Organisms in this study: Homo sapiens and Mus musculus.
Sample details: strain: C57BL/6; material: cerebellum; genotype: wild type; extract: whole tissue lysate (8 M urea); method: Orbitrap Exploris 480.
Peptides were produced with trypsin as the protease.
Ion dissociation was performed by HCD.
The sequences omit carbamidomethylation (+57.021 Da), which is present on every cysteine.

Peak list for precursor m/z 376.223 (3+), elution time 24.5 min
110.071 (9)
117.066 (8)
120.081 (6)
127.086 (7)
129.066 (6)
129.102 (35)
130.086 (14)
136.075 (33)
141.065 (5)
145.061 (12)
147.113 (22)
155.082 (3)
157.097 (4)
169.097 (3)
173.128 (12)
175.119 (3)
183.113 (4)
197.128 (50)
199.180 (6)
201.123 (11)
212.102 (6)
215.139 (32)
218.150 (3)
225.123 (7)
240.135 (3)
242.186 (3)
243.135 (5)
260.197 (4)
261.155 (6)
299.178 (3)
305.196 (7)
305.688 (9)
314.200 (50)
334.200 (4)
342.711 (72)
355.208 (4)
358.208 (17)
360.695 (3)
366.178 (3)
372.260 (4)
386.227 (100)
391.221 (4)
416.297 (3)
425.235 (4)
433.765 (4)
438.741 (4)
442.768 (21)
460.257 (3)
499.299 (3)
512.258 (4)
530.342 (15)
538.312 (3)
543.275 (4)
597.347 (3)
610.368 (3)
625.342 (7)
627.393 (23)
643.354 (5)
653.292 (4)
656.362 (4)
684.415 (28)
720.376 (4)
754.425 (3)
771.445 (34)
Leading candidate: ELLSGPNRLK (very high, 99%)
Backbone bonds with an ion: 8 of 9; Observed mass: 1125.647 Da; Order not shown by the fragments: E1-L2
Fragment matches:
internal-SG-CO 117.07
internal-GP-CO 127.09
y1-H2O 129.10
y1-NH3 130.09
internal-SG 145.06
y1 147.11
internal-GP 155.08
internal-LS-CO 173.13
internal-LS-H2O 183.11
internal-LS 201.12
internal-PN 212.10
a2 215.14
b2-H2O 225.12
y2-H2O 242.19
b2 243.14
y2 260.20
y5-NH3++ 305.69
y5++ 314.20
y6-NH3++ 334.20
y6++ 342.71
y7++ 386.23
y3 416.30
b4-H2O 425.24
y8-H2O++ 433.77
y8++ 442.77
y4 530.34
y5-NH3 610.37
y5 627.39
y6 684.42
y7-NH3 754.43
y7 771.45